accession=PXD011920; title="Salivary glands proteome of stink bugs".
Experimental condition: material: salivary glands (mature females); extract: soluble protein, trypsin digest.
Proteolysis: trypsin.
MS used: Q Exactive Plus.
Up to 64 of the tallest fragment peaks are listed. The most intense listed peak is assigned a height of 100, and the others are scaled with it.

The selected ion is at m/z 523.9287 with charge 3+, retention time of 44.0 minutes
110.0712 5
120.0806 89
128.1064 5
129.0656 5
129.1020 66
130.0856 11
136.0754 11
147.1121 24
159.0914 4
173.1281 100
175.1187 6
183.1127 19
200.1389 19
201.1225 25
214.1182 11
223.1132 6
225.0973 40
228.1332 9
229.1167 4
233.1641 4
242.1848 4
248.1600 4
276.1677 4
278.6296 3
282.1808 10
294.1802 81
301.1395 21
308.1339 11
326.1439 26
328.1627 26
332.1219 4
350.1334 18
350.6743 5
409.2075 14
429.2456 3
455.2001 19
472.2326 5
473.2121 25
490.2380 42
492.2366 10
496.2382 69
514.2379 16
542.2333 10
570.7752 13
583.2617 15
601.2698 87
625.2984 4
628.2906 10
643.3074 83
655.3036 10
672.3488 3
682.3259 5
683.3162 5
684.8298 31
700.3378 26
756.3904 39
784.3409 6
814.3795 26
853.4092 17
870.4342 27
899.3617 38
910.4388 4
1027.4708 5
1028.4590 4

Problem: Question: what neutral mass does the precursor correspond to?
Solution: 1568.764 Da, where the mass equals 3 times (m/z − 1.00728).

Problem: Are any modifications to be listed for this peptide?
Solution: Negative.

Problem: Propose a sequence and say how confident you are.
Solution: SHTFQVNLFSDFK
Probability: 0.99

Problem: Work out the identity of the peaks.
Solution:
imm H: 110.0712
imm F: 120.0806
y1-H2O: 129.1020
y1-NH3: 130.0856
y1: 147.1121
internal QV-CO: 200.1389
internal VN: 214.1182
b2: 225.0973
internal QV: 228.1332
y2-H2O: 276.1677
y2: 294.1802
b5++: 301.1395
b3-H2O: 308.1339
b3: 326.1439
internal FSD-H2O: 332.1219
internal FSD: 350.1334
b6++: 350.6743
y3: 409.2075
b4-H2O: 455.2001
b4: 473.2121
y4: 496.2382
internal HTFQ: 514.2379
b5-H2O: 583.2617
b5: 601.2698
y5-H2O: 625.2984
y5: 643.3074
b6-H2O: 682.3259
b6-NH3: 683.3162
b6: 700.3378
y6: 756.3904
b7: 814.3795
y7-NH3: 853.4092
y7: 870.4342
b8-NH3: 910.4388

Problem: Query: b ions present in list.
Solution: b2, b3, b4, b5, b6 and b7.

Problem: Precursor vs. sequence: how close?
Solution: Expected m/z 523.9281; deviation +1.2 ppm.

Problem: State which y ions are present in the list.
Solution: y1, y2, y3, y4, y5, y6 and y7.